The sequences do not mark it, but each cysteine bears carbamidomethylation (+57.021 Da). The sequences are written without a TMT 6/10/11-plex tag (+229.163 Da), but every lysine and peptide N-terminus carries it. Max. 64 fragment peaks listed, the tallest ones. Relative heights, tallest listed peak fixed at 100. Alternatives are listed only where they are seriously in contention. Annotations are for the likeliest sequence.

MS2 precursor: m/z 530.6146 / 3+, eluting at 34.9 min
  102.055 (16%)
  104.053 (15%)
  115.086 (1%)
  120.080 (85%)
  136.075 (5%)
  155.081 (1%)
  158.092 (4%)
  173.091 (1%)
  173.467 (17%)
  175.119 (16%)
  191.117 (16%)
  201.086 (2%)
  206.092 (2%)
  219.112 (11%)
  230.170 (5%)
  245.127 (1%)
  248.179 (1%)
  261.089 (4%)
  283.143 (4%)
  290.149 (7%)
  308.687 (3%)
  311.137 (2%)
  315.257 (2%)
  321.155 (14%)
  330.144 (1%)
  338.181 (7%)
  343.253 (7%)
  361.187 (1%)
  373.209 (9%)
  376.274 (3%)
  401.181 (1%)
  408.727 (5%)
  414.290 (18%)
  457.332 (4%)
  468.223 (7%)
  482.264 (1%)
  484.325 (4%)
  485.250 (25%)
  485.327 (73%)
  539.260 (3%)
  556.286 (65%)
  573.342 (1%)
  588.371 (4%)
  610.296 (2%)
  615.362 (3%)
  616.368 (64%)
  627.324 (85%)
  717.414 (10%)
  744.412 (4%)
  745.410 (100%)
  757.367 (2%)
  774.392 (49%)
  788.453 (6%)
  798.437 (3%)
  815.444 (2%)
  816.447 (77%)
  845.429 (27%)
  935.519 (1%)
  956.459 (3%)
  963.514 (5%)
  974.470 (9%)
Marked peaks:
  175.119 y(1) +R
  338.181 y(2) +Y
  485.250 y(3) +F
  556.286 y(4) +A
  627.324 y(5) +A
  774.392 y(6) +F
  845.429 y(7) +A
  974.470 y(8) +E
  343.253 b(1) +L
  414.290 b(2) +A
  485.327 b(3) +A
  616.368 b(4) +M
  745.410 b(5) +E
  816.447 b(6) +A
  963.514 b(7) +F
  158.092 y(1)-NH3
  321.155 y(2)-NH3
  468.223 y(3)-NH3
  539.260 y(4)-NH3
  610.296 y(5)-NH3
  757.367 y(6)-NH3
  956.459 y(8)-H2O
  798.437 b(6)-H2O
  315.257 a(1)
  457.332 a(3)
  588.371 a(4)
  717.414 a(5)
  788.453 a(6)
  935.519 a(7)
  173.091 internal EA-CO
  191.117 internal AF-CO
  201.086 internal EA
  219.112 internal AF
  261.089 internal ME
  283.143 internal FY-CO
  290.149 internal AFA
  311.137 internal FY
  361.187 internal AFAA
  102.055 imm E
  104.053 imm M
  120.080 imm F
  136.075 imm Y
  230.170 whole tag
Suggested sequence: LAAMEAFAAFYR
How sure: 99%
PTMs: only the fixed ones | Molecular formula: C72[13C]4H113N16[15N]O18S | Mass error: -3.5 ppm | Share of listed intensity explained: 93% | Bonds covered: 11 of 11 | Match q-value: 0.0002 | Source protein: Importin N-terminal domain-containing protein (CTHT_0048920, G0SB52) | Protein's organism: Chaetomium thermophilum | Precursor neutral mass: 1588.822 Da | Residues the ladder does not order: none

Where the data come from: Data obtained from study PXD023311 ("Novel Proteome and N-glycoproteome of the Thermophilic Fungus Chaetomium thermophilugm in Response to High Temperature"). Organism(s): Thermochaetoides thermophila. Sample conditions: strain: CGMCC 3.17990; material: mycelium; medium: CCM medium; time: 3 days growth; temperature: 30, 50 and 55 °C mixed in one TMT set; fraction: 15. The peptides come from proteins digested with trypsin. Spectra were recorded on Q Exactive Plus using HCD fragmentation.